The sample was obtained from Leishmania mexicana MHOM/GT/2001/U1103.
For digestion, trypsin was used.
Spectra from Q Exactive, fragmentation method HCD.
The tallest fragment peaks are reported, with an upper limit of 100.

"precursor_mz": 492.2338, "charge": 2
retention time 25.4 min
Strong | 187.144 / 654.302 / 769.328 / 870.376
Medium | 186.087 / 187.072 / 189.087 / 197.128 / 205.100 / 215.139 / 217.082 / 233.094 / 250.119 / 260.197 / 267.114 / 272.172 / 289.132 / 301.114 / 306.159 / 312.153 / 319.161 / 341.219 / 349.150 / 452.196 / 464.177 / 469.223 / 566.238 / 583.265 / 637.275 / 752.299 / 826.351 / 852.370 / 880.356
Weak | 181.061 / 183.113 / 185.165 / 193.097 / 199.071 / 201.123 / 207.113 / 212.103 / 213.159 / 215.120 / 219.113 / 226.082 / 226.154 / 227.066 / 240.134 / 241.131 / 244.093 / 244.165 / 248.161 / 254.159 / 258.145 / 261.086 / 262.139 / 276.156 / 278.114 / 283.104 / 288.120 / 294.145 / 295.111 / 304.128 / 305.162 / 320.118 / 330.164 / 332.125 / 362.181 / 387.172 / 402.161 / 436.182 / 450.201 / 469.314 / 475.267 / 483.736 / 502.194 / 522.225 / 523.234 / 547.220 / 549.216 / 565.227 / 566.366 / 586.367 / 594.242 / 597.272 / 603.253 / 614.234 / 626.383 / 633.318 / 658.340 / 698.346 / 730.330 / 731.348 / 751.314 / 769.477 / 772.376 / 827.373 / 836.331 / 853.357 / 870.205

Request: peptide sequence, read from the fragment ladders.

The precursor has m/z 492.2338 and charge 2+, which gives a neutral mass of 982.453 Da.

The y series goes from the C-terminus, and its starting value is water plus a proton (19.018):
y2 306.159: +287.141 = tentatively M + R, or T + W, order unknown
y3 469.223: +163.064 = Y
y4 583.265: +114.042 = N
y5 654.302: +71.037 = A
y6 769.328: +115.026 = D
y7 870.376: +101.048 = T
MH+ exceeds the last y ion by 113.08, corresponding to L/I

b-ion ladder, read starting at the N-terminus, from a single proton (1.007):
b2 215.139: +214.132 = tentatively L/I + T, order unknown
b3 330.164: +115.025 = D

Combined: LTDANY<gap 287.141>. These steps give only the mass of each gap. Leu and Ile weigh the same, so both are written L.

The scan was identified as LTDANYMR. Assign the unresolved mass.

The gap of 287.141 is MR, calculated 287.142.
Whole peptide: calculated 982.454 Da, measured 982.453.

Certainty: confident
Peak identities:
186.087	int AN
187.072	int DA
187.144	a2
189.087	int TD-CO
197.128	b2-H2O
199.071	int TD-H2O
215.139	b2
217.082	int TD
250.119	int NY-CO
267.114	int YM-CO
278.114	int NY
288.120	int TDA
289.132	y2-NH3
295.111	int YM
301.114	int DAN
306.159	y2
312.153	b3-H2O
330.164	b3
349.150	int ANY
402.161	int TDAN
452.196	y3-NH3
464.177	int DANY
469.223	y3
566.238	y4-NH3
583.265	y4
637.275	y5-NH3
654.302	y5
751.314	y6-H2O
752.299	y6-NH3
769.328	y6
852.370	y7-H2O
853.357	y7-NH3
870.376	y7